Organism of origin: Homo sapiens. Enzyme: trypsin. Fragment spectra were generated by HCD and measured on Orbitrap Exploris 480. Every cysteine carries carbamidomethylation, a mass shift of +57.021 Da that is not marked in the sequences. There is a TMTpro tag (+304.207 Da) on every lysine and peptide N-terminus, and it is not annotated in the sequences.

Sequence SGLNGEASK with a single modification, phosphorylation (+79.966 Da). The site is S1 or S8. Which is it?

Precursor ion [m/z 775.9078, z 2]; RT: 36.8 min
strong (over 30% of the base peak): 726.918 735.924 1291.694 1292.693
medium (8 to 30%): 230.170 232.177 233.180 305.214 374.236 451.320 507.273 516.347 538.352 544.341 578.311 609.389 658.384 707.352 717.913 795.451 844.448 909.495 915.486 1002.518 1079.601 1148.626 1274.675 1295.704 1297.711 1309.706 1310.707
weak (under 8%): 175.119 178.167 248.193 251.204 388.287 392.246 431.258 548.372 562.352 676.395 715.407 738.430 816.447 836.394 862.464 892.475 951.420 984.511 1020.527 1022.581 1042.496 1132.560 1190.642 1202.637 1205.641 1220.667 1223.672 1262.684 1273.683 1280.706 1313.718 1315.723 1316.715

When tested against y2+ at 538.352, y3+ at 609.389 and y5+ at 795.451, the placement at S1 holds and the placement at S8 does not. The residue carrying it is S1: S(ph)GLNGEASK.

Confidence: 0.99
Explained peaks:
- 451.320: y1+
- 538.352: y2+
- 609.389: y3+
- 738.430: y4+
- 795.451: y5+
- 909.495: y6+
- 1022.581: y7+
- 1079.601: y8+
- 892.475: y6-NH3+
- 431.258: b2-H3PO4+
- 544.341: b3-H3PO4+
- 658.384: b4-H3PO4+
- 715.407: b5-H3PO4+
- 844.448: b6-H3PO4+
- 915.486: b7-H3PO4+
- 1002.518: b8-H3PO4+
- 726.918: parent-H3PO4++
- 305.214: whole tag